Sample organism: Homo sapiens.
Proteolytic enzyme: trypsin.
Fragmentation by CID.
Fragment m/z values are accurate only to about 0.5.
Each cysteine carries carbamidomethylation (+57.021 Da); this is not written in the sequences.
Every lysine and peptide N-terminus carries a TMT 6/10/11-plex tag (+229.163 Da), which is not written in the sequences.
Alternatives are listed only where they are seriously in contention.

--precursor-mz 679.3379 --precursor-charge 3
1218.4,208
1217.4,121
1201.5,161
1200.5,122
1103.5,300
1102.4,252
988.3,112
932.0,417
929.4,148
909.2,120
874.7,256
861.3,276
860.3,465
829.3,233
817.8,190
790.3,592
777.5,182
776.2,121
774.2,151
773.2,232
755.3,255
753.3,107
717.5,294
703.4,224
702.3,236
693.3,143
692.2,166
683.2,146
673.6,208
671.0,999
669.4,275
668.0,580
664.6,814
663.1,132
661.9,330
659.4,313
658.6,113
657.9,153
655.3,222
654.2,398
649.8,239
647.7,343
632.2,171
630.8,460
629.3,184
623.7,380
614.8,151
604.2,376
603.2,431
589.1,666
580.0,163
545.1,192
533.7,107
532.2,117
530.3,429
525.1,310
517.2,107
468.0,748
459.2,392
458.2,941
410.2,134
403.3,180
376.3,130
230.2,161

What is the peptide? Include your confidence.
IDSHHDNQSAVAELDR 99%

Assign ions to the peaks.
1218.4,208 none
1217.4,121 y11
1201.5,161 none
1200.5,122 none
1103.5,300 none
1102.4,252 y10
988.3,112 y9
932.0,417 none
929.4,148 none
909.2,120 none
874.7,256 none
861.3,276 y8 M+1
860.3,465 y8
829.3,233 none
817.8,190 b13++
790.3,592 y14++
777.5,182 none
776.2,121 none
774.2,151 y7 M+1
773.2,232 y7
755.3,255 y7-H2O
753.3,107 b12++
717.5,294 b11++
703.4,224 none
702.3,236 y6
693.3,143 none
692.2,166 none
683.2,146 none
673.6,208 precursor-H2O+++
671.0,999 none
669.4,275 none
668.0,580 b10++
664.6,814 none
663.1,132 none
661.9,330 none
659.4,313 none
658.6,113 none
657.9,153 none
655.3,222 none
654.2,398 none
649.8,239 none
647.7,343 none
632.2,171 b9++
630.8,460 none
629.3,184 none
623.7,380 none
614.8,151 none
604.2,376 none
603.2,431 y5
589.1,666 b8++
580.0,163 none
545.1,192 b3
533.7,107 none
532.2,117 y4
530.3,429 none
525.1,310 b7++
517.2,107 a3
468.0,748 b6++
459.2,392 b2 M+1
458.2,941 b2
410.2,134 b5++
403.3,180 y3
376.3,130 none
230.2,161 none

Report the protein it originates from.
Apoptosis-stimulating of p53 protein 2 (TP53BP2, Q13625), residues 250 to 265.

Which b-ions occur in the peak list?
b2, b3, b5, b6, b7, b8, b9, b10, b11, b12 and b13.

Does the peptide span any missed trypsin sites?
None.